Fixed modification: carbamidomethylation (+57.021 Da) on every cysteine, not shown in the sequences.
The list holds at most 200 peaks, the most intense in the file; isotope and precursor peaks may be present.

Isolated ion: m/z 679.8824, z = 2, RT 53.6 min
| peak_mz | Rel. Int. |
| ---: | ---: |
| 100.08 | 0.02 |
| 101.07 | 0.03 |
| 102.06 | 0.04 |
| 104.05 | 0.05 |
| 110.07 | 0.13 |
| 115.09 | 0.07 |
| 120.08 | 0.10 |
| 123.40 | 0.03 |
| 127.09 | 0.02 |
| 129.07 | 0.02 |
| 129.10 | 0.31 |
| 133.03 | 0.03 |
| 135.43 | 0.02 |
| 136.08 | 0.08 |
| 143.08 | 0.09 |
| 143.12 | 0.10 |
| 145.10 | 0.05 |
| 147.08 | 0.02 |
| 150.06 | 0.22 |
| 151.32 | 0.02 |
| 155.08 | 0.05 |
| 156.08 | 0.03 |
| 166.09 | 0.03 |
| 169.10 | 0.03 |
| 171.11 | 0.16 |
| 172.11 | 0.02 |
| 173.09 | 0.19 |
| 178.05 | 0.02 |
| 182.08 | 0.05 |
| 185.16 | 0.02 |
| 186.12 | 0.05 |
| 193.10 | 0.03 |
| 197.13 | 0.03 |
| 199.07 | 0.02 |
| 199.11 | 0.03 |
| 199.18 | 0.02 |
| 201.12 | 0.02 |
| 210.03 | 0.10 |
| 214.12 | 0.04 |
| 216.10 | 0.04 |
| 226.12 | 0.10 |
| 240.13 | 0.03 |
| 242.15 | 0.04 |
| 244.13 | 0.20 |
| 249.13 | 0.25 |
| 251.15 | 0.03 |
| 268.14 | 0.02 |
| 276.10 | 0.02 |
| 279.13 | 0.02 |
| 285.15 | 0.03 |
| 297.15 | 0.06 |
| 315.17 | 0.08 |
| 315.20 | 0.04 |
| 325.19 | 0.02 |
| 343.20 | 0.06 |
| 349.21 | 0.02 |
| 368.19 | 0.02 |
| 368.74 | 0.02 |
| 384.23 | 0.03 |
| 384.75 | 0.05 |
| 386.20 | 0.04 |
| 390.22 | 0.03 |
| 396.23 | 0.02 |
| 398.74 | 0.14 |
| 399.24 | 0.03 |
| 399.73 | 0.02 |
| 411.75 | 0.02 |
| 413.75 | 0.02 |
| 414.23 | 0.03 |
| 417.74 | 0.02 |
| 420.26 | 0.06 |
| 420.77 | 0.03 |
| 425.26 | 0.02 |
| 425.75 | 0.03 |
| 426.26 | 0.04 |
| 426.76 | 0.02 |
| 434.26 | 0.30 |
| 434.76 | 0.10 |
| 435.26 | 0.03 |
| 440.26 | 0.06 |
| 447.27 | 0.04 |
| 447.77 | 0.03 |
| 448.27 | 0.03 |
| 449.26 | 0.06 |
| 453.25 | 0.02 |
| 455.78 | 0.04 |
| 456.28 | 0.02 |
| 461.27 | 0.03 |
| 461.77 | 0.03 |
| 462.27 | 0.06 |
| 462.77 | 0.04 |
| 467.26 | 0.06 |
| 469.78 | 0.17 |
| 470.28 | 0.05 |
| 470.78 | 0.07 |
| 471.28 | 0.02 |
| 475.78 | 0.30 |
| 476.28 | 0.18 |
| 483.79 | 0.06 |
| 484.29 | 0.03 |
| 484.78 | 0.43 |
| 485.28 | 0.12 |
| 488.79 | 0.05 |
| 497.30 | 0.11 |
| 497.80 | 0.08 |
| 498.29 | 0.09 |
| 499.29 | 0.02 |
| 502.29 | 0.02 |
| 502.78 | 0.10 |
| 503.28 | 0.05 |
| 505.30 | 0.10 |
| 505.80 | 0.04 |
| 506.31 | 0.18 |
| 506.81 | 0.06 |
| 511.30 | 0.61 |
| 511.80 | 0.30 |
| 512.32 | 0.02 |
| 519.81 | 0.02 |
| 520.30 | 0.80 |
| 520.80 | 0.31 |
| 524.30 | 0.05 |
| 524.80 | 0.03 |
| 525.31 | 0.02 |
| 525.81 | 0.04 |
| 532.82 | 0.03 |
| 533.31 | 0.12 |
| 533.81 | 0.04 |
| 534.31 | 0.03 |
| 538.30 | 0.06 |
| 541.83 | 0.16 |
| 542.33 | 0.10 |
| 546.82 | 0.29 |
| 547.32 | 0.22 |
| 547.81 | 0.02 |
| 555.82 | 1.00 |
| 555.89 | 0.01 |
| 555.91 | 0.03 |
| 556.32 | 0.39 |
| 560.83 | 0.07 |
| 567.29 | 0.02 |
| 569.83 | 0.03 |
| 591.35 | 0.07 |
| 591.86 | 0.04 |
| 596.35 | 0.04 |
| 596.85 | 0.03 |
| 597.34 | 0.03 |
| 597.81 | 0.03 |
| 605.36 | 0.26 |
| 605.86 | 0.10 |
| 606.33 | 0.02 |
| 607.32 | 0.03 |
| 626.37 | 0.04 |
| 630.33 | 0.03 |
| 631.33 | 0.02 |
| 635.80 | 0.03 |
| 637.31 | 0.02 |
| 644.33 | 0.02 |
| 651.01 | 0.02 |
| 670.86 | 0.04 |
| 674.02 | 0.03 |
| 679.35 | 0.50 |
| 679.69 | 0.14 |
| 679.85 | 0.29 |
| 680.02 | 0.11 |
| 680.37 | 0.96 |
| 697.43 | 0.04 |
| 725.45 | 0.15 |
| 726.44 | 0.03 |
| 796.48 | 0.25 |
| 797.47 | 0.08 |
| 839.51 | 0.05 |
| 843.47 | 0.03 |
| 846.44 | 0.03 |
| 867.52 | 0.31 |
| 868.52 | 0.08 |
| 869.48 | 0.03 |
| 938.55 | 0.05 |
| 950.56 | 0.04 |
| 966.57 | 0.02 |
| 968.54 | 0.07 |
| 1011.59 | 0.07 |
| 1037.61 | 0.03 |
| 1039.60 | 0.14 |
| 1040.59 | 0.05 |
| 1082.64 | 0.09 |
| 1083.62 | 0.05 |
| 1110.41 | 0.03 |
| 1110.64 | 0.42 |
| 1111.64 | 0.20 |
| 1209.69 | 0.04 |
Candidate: GKRGLNVAATAAVM
ID confidence: near certain
PTMs: none
Precursor error: +0.2 ppm
Bond coverage: 9 of 13
Source protein: Receptor expression-enhancing protein 1 (REEP1, Q9H902)
Protein positions: 122-135
Taxon: Homo sapiens
Precursor neutral mass: 1357.750 Da
Specificity: one end was not made by the enzyme
Fragment matches:
- b12(2+), 555.82
- b11(2+), 520.30
- b11-H2O(2+), 511.30
- b10(2+), 484.78
- b12, 1110.64
- b12(2+) iso1, 556.32
- b9, 867.52
- b11(2+) iso1, 520.80
- b10-H2O(2+), 475.78
- b9(2+), 434.26
- b11-H2O(2+) iso1, 511.80
- b12-H2O(2+), 546.82
- b13(2+), 605.36
- b8, 796.48
- y2, 249.13
- y1, 150.06
- b12-H2O(2+) iso1, 547.32
- b12 iso1, 1111.64
- int(AAT), 244.13
- int(AT), 173.09
- b10-H2O(2+) iso1, 476.28
- int(GL), 171.11
- b7, 725.45
- b8(2+), 398.74
- b11, 1039.60
- b10(2+) iso1, 485.28
- int(GL-CO), 143.12
- b9(2+) iso1, 434.76
- int(AAT-H2O), 226.12
- b13(2+) iso1, 605.86
- a12, 1082.64
- int(AA), 143.08
- b9 iso1, 868.52
- int(AATA), 315.17
- int(AA-CO), 115.09
- int(VAAT), 343.20
- b2, 186.12
- int(AT-H2O), 155.08
- int(AT-CO), 145.10
- Imm-M, 104.05
- b13-H2O(2+), 596.35
- b6, 626.37
- int(NV), 214.12
- int(VAA), 242.15
- b10-H2O, 950.56
- b9-NH3(2+), 425.75
- b8-NH3(2+), 390.22
- b9(2+) iso2, 435.26
- int(GLN), 285.15
- b13-H2O(2+) iso1, 596.85
- b8(2+) iso1, 399.24
- b2-NH3, 169.10
- int(GLNV), 384.23
- b9-H2O(2+), 425.26

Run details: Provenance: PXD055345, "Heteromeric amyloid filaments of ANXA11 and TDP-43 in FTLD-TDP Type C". Derived from Homo sapiens. Experimental condition: material: prefrontal cortex, sarkosyl-insoluble filament extract; clinical group: FTLD-TDP type C; extract: sarkosyl-insoluble, chymotrypsin digest; fraction: 4. Digestion enzyme: chymotrypsin. Instrument = Q Exactive Plus; fragmentation = HCD.